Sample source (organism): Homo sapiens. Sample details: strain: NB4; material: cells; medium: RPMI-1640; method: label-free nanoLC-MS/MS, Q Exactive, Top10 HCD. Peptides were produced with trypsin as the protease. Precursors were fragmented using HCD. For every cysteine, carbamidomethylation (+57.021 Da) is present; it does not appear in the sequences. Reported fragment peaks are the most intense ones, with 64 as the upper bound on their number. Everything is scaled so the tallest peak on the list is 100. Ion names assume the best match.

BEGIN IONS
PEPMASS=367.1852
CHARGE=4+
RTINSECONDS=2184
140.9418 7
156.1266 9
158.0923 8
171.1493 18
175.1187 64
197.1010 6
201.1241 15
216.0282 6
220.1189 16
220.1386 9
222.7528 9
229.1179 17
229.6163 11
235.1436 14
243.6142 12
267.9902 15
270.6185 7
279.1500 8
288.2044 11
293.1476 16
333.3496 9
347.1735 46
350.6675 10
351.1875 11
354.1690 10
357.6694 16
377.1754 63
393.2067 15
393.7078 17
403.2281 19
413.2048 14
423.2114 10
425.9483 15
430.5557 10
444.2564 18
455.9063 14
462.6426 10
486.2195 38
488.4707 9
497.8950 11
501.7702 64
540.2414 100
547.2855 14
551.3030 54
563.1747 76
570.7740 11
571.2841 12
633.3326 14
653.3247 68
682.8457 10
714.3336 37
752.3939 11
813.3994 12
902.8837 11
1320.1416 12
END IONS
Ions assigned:
m/z 158.0923: y1-NH3
m/z 175.1187: y1
m/z 201.1241: a2
m/z 229.1179: b2
m/z 357.6694: b6^2
m/z 377.1754: y3
m/z 413.2048: y10^3
m/z 486.2195: internal-PHNH
m/z 540.2414: y4
m/z 653.3247: y5
m/z 714.3336: b6
m/z 752.3939: y6
m/z 813.3994: b7
Ranked matches: {"LDPHNHVLYSN(+0.98)R": 0.99}
Elemental formula: C64H96N20O20
Calculated mass: 1464.7110 Da
Mass error: +0.5 ppm
Cleavages seen: 6 of 11
Protein match: Stress-induced-phosphoprotein 1 (STIP1, P31948)
Position in protein: 33-44
Organism: Homo sapiens